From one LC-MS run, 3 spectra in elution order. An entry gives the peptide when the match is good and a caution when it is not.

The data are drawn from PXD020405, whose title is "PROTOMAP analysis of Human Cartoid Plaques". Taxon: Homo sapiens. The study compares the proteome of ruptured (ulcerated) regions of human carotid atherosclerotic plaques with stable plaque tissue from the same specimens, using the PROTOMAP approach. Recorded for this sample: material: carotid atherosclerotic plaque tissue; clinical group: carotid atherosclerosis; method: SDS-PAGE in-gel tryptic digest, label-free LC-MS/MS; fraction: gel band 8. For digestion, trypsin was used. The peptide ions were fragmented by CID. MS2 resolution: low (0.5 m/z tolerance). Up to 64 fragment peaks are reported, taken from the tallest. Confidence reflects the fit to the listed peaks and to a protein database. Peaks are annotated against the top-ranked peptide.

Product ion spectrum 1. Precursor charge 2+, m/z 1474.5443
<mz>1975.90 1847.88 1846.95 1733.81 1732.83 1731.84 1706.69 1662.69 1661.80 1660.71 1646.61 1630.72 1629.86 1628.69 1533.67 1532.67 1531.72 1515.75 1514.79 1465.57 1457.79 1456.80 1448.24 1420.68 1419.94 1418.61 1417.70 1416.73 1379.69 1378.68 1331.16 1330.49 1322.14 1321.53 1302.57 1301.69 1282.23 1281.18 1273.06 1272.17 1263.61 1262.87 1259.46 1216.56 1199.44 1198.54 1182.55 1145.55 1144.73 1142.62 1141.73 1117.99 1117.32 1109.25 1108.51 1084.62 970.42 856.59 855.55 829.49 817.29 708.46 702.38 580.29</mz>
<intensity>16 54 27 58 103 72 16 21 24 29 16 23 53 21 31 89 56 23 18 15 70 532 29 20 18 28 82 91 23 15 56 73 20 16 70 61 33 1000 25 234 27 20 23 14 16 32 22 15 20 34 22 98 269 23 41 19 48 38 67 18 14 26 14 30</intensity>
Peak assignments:
ion	m/z
y5	580.29
y6 +Q	708.46
y7 +F	855.55
y8 +D	970.42
y10 +GN(deam)	1142.62
y11 +C(cam)	1302.57
y12 +D	1417.70
y13 +D	1532.67
y15 +AE	1732.83
y16 +D	1847.88
y19++ +PC(cam)E	1117.32
y22++ +PTE	1281.18
b12	1416.73
b13 +D	1531.72
y13-NH3	1515.75
y19-H2O++	1108.51
y22-H2O++	1272.17
b9-NH3	1084.62
b10-H2O	1198.54
b14-H2O	1628.69
b14-NH3	1629.86
y7 iso1	856.59
b10-H2O iso1	1199.44
y12 iso1	1418.61
y13 iso1	1533.67
b14-NH3 iso1	1630.72
y15 iso1	1733.81
Matches:
1. QC(cam)VPTEPC(cam)EDAEDDC(cam)GN(deam)DFQC(cam)STGR | 0.95
Modified residues: carbamidomethylation on C2, carbamidomethylation on C8, carbamidomethylation on C15, deamidation on N17 and carbamidomethylation on C21 | Backbone bonds with an ion: 12 of 24 | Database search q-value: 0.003 | Source protein: Complement component C9 (C9, P02748) | Location: 87-111 | Precursor neutral mass: 2947.074 Da

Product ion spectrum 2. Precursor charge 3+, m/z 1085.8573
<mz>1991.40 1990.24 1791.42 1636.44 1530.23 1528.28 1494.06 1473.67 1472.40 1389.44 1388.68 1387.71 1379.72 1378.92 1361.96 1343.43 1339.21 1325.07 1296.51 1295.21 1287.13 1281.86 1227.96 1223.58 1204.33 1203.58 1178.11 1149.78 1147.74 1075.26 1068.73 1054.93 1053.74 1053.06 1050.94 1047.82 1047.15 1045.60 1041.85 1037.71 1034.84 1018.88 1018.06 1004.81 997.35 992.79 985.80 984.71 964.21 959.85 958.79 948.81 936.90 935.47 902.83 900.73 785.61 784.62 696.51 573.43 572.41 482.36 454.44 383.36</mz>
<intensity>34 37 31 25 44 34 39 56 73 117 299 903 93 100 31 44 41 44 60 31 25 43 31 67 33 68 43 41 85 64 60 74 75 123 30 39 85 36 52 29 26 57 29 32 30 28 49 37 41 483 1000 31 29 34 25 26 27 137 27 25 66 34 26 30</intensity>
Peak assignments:
ion	m/z
y4	572.41
y6 +PD	784.62
y8 +TV	984.71
y9 +Y	1147.74
y11 +N(deam)V	1361.96
y16++	1018.88
y17++ +L	1075.26
y22++	1339.21
y23++ +P	1387.71
y27+++	1053.06
b5	482.36
y23-H2O++	1378.92
a5	454.44
y4 iso1	573.43
y6 iso1	785.61
Matches:
1. VPDGLPSALEQLYMEHNN(deam)VYTVPDSYFR | 0.50
2. VPDGLPSALEQLYMEHN(deam)NVYTVPDSYFR | 0.35
The doubt is over which residue is modified.
Source protein: Fibromodulin (FMOD, Q06828) | Location: 238-265 | Precursor neutral mass: 3254.550 Da

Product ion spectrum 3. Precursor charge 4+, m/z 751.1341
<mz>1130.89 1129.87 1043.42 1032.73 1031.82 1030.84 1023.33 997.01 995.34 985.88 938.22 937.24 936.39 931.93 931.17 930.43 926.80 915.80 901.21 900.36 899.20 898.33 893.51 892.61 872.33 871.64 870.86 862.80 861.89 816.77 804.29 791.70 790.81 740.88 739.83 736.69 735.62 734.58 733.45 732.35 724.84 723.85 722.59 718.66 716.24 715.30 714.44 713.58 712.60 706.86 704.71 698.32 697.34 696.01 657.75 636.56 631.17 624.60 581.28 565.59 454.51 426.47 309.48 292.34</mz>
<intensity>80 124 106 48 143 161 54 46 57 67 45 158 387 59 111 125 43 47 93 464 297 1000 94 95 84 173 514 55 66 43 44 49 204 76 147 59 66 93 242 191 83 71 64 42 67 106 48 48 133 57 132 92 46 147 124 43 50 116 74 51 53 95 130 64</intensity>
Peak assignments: nothing assigned
Matches: unidentified
Precursor neutral mass: 3000.507 Da